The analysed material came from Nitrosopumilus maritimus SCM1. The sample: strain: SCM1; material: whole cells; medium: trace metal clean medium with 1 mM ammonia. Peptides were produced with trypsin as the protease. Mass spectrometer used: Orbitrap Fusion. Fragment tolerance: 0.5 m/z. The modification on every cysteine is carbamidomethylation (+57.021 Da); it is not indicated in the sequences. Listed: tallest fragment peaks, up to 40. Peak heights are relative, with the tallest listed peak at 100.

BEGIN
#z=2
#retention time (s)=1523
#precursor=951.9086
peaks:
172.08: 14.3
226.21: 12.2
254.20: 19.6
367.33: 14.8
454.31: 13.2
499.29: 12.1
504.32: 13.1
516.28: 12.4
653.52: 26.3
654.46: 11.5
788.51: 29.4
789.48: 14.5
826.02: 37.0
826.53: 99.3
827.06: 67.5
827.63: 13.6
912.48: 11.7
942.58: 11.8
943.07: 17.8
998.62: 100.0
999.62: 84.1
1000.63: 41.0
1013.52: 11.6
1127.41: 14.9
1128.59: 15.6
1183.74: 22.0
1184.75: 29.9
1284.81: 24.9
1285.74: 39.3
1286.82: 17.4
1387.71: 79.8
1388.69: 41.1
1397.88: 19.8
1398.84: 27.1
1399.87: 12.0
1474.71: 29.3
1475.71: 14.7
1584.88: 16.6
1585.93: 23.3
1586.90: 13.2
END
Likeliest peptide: GNEQSPYNTCMMTELK
Certainty: 0.90
Modified residues: only the fixed ones
Chemical formula: C77H123N21O29S3
Calculated mass: 1901.7958 Da
Mass error: +3.6 ppm
Bonds covered: 6 of 15
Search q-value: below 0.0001
Protein's organism: Nitrosopumilus maritimus
Precursor neutral mass: 1901.803 Da
Stretches of unproven order: G1-N2, E3-Q4, P6-Y7, C10-K16
Matched peaks:
ion	m/z
y7	912.48
y8	1013.52
y9	1127.41
y11	1387.71
y12	1474.71
b2	172.08
b5	516.28
y13-H2O	1584.88
b5-NH3	499.29
precursor-H2O 2+	943.07
y11 isotope	1388.69
y12 isotope	1475.71